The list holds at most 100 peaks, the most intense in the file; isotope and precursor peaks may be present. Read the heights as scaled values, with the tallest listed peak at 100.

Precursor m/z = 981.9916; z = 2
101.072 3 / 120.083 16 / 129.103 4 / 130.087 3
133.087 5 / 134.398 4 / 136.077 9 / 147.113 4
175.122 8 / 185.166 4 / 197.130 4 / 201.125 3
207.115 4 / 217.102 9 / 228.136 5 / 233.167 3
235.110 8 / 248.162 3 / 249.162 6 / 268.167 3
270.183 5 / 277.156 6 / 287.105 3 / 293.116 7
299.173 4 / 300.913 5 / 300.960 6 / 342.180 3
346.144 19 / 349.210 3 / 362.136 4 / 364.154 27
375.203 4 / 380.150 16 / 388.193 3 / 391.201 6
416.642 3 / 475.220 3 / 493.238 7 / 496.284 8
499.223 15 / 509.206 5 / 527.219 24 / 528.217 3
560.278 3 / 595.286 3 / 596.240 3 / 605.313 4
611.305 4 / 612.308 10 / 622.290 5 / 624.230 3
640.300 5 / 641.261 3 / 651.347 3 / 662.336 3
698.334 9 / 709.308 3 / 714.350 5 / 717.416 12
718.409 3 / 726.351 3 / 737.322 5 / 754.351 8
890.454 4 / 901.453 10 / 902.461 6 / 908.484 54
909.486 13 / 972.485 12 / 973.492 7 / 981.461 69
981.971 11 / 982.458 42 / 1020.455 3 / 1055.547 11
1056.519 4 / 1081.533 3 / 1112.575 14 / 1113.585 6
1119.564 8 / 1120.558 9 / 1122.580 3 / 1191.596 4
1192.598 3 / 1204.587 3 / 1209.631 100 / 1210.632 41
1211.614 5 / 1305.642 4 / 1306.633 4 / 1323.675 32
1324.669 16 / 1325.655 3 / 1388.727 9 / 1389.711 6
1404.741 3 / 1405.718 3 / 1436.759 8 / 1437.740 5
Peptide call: FSEYINPGFPLSDFTTK
Confidence in the match: near certain, 99%
PTMs: none
Chemical formula: C93H131N19O28
Error: +14.0 ppm
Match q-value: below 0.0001
Ions assigned: {"147.11": "y1", "248.16": "y2", "349.21": "y3", "496.28": "y4", "611.31": "y5", "698.33": "y6", "908.48": "y8", "1055.55": "y9", "1112.58": "y10", "1209.63": "y11", "605.31": "y11^2+", "1323.68": "y12", "662.34": "y12^2+", "1436.76": "y13", "235.11": "b2", "364.15": "b3", "527.22": "b4", "640.30": "b5", "754.35": "b6", "129.10": "y1-18", "130.09": "y1-17", "890.45": "y8-18", "1191.60": "y11-18", "1305.64": "y12-18", "217.10": "b2-18", "346.14": "b3-18", "509.21": "b4-18", "622.29": "b5-18", "737.32": "b6-17", "207.12": "a2", "499.22": "a4", "612.31": "a5", "726.35": "a6", "201.13": "int(LS)", "228.14": "int(IN)", "249.16": "int(YI-28)", "277.16": "int(YI)", "293.12": "int(EY)", "362.14": "int(SEY-18)", "380.15": "int(SEY)", "391.20": "int(YIN)", "560.28": "int(PLSDF)", "120.08": "imm(F)", "136.08": "imm(Y)", "909.49": "y8 13C", "1113.59": "y10 13C", "1192.60": "y11-18 13C", "1210.63": "y11 13C", "1324.67": "y12 13C"}

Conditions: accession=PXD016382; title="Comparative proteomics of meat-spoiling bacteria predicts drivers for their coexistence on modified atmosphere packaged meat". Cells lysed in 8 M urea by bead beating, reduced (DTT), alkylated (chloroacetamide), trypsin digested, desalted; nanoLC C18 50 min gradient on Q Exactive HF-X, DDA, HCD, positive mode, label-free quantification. Sample details: material: bacterial cells; medium: meat simulation medium; time: exponential growth phase. Peptides were generated by digestion with trypsin. The mass spectrometer used was Q Exactive HF-X, with HCD as the fragmentation method.